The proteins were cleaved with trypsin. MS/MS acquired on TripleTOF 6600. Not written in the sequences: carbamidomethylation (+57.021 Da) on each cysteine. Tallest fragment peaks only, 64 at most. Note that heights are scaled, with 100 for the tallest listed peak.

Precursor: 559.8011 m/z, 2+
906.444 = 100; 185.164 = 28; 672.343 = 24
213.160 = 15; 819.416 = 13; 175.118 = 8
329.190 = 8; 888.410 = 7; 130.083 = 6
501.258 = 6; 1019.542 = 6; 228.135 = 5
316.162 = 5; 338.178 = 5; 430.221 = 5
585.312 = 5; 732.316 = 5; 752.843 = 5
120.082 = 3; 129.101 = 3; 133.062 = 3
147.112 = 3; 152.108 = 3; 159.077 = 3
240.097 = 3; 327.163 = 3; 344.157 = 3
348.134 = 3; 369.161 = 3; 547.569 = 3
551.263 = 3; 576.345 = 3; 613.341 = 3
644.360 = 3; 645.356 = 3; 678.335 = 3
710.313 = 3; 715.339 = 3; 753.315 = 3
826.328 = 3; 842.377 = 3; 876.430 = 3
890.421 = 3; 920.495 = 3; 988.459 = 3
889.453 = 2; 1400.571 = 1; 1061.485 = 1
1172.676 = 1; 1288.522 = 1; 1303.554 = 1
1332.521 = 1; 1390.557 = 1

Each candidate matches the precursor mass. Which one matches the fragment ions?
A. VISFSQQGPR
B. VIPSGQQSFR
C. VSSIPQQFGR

The answer is VISFSQQGPR, option A. A count of matched b and y ions gives 8 for A, 4 for B and 2 for C.

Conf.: secure
Peaks accounted for: 175.118 = y1 +R, 329.190 = y3 +GP, 585.312 = y5 +QQ, 672.343 = y6 +S, 819.416 = y7 +F, 906.444 = y8 +S, 1019.542 = y9 +I, 213.160 = b2 +VI, 501.258 = y9-H2O²⁺, 185.164 = a2, 344.157 = int. SQQ, 120.082 = Imm-F